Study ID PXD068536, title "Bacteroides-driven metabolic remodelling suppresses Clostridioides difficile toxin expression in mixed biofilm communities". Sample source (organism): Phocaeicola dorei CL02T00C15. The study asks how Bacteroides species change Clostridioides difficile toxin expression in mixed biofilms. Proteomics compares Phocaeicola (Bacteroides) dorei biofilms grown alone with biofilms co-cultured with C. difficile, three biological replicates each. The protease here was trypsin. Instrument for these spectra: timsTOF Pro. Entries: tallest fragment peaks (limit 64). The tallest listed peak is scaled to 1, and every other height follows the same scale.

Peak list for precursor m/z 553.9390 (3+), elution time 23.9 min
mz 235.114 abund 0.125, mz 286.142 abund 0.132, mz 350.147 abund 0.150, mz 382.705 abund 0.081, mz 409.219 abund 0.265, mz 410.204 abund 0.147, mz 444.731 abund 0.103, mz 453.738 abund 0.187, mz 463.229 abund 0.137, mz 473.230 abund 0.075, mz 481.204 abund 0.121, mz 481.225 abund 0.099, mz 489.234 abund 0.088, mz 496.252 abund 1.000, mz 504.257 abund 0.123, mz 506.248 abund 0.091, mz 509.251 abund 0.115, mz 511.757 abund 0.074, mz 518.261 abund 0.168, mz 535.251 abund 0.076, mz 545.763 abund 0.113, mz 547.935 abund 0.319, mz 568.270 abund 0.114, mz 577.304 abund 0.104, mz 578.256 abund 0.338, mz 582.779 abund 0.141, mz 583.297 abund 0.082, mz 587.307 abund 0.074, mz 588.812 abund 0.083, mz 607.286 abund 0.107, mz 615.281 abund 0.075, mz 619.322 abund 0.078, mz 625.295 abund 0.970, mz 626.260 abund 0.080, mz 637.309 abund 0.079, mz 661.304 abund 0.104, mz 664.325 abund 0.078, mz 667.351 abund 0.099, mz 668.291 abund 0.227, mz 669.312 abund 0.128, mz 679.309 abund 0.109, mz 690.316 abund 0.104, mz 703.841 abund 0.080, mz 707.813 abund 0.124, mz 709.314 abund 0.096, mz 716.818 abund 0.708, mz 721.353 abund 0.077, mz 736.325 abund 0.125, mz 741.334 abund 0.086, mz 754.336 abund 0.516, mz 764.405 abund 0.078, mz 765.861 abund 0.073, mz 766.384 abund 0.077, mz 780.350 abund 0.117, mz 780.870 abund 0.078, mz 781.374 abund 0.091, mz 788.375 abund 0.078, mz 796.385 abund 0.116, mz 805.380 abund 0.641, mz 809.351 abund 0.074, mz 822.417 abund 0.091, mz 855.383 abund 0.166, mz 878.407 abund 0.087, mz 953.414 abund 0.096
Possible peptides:
  VKPHDLDTEESYAR - 99%
Mods: none | Theoretical neutral mass: 1658.7900 Da | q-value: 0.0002
Matched peaks:
350.147,internal-PHD
409.219,y3
444.731,b8-H2O^2
453.738,b8^2
463.229,internal-PHDL
481.204,internal-HDLD
496.252,y4
509.251,b9-H2O^2
518.261,b9^2
547.935,p-H2O^3
577.304,b5
578.256,internal-PHDLD
582.779,b10^2
607.286,y5-H2O
625.295,y5
668.291,y11^2
707.813,y12-H2O^2
716.818,y12^2
736.325,y6-H2O
754.336,y6
780.870,y13^2
781.374,y13^2 13C
855.383,y7